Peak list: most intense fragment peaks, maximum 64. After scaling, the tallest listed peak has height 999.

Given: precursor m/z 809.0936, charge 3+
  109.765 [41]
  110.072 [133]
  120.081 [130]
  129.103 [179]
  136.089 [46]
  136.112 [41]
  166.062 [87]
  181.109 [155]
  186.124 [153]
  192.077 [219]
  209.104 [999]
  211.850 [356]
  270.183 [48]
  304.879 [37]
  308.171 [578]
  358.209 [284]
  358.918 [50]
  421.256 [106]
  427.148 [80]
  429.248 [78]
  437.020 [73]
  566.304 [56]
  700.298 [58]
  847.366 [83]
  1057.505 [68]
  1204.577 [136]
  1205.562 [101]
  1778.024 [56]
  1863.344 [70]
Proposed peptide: AHVLGKPYEIIFSEFQHAPNK
Reliability: probable
Mods: none
Formula: C114H169N29O30
Calculated mass: 2424.2590 Da
Explained intensity: 69%
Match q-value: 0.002
Source protein: 2-oxoglutarate dehydrogenase E1 component (odhA, P23129)
Residues: 256-276
Species: Bacillus subtilis
Neutral mass: 2424.259 Da
Cleavage: one end was not made by the enzyme
Stretches of unproven order: A1-H2, G5-I11, S13-Q16, P19-K21
What each peak is:
  109.765 [41] unassigned
  110.072 [133] imm(H)
  120.081 [130] imm(F)
  129.103 [179] y1-H2O
  136.089 [46] unassigned
  136.112 [41] unassigned
  166.062 [87] unassigned
  181.109 [155] a2
  186.124 [153] internal GK
  192.077 [219] unassigned
  209.104 [999] b2
  211.850 [356] unassigned
  270.183 [48] internal VLG
  304.879 [37] unassigned
  308.171 [578] b3
  358.209 [284] y3
  358.918 [50] unassigned
  421.256 [106] b4
  427.148 [80] unassigned
  429.248 [78] y4
  437.020 [73] unassigned
  566.304 [56] y5
  700.298 [58] unassigned
  847.366 [83] unassigned
  1057.505 [68] y9
  1204.577 [136] y10
  1205.562 [101] unassigned
  1778.024 [56] unassigned
  1863.344 [70] unassigned

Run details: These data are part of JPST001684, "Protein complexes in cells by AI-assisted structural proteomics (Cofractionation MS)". The biological source of the sample is Bacillus subtilis subsp. subtilis str. 168. Protease used: trypsin. Data acquired on Q Exactive.